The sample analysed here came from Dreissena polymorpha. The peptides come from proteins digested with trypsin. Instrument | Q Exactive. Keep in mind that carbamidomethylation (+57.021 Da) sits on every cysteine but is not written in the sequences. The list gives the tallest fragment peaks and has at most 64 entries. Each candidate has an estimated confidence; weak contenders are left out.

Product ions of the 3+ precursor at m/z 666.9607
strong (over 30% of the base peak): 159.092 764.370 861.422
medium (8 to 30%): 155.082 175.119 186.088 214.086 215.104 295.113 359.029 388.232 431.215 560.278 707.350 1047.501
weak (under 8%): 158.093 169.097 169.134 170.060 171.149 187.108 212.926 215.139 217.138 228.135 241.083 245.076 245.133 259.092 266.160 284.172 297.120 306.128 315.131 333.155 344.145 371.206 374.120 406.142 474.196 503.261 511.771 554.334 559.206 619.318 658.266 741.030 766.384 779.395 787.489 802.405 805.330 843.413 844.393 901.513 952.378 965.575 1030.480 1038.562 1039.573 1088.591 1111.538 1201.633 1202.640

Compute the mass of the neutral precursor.
That works out to 1997.860 Da: (m/z − 1.00728) × 3.

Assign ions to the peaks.
y(1) +R at 175.119, y(3) +NV at 388.232, y(4) +D at 503.261, y(5) +G at 560.278, y(6) +F at 707.350, y(7) +G at 764.370, y(8) +P at 861.422, y(8) 2+ at 431.215, y(9) +W at 1047.501, b(2) +VD at 215.104, b(3) +E at 344.145, b(6) +EGQ at 658.266, b(7) +F at 805.330, b(8) +M(ox) at 952.378, y(1)-NH3 at 158.093, y(3)-NH3 at 371.206, y(8)-H2O at 843.413, y(8)-NH3 at 844.393, y(9)-NH3 at 1030.480, a(2) at 187.108, internal PG at 155.082, internal GQ at 186.088, internal EE-H2O at 241.083, internal DE at 245.076, internal EE at 259.092, internal FM(ox) at 295.113, internal EGQ-H2O at 297.120, internal EGQ at 315.131, internal GQF at 333.155, internal DEE at 374.120, internal PGFGD at 474.196, imm. W at 159.092

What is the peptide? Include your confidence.
* VDEEGQFM(ox)WPGFGDNVR (99%)